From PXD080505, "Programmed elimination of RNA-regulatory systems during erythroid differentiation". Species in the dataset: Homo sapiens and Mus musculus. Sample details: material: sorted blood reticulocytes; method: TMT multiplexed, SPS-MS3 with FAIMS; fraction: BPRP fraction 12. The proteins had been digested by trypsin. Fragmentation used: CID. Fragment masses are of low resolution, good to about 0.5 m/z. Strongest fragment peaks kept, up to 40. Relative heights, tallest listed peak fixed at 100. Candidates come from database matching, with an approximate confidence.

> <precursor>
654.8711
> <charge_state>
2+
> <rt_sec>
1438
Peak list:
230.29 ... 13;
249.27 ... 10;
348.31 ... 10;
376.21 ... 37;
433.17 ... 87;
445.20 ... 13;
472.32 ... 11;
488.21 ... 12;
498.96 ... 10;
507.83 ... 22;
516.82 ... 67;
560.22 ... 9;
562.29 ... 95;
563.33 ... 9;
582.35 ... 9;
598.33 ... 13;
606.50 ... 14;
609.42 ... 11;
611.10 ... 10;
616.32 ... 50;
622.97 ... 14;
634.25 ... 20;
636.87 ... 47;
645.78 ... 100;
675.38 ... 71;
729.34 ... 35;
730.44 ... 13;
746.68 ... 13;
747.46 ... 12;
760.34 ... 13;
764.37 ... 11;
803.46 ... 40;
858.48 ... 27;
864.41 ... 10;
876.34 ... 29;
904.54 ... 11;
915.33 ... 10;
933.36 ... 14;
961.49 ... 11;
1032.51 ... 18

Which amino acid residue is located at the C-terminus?
The residue is lysine (K).

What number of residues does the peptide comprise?
11 residues long.

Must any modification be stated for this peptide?
Yes; a TMT 6/10/11-plex tag on K11.

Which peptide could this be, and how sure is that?
  IYAGTGALEGK(tmt) (confidence 99%)

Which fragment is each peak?
y1	376.21
y2	433.17
y8-H2O++	472.32
b5-H2O	488.21
y9-H2O++	507.83
y9++	516.82
y3	562.29
y3 isotope	563.33
y10++	598.33
b7-H2O	616.32
b7	634.25
parent-H2O++	645.78
y4	675.38
b8-H2O or y5-NH3	729.34
y6	803.46
b9	876.34
y7	904.54
b10-H2O	915.33
b10	933.36
y8	961.49
y9	1032.51

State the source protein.
Synaptojanin-1 (SYNJ1, O43426, Homo sapiens), residues 439 to 449 (shared; other genes: 1).

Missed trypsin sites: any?
Zero missed sites.

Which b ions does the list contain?
b7, b9 and b10.